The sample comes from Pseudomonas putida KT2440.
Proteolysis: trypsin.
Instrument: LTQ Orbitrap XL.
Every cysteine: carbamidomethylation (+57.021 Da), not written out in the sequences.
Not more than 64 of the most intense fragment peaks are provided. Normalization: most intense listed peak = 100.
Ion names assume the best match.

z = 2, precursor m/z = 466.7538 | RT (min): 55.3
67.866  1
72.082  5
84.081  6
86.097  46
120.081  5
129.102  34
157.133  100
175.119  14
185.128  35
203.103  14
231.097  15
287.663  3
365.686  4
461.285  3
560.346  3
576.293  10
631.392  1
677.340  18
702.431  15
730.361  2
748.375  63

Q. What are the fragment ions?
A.
157.133	a2
748.375	y6
86.097	Imm-L/I
185.128	b2
677.340	y5
175.119	y1
576.293	y4
365.686	y6-H2O++
730.361	y6-H2O

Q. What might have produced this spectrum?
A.
1. AIATCIQR (confident, 98%)

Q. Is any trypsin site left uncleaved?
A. It has none.

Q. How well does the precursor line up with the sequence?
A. Against the calculated m/z of 466.7527, the error is +2.3 ppm.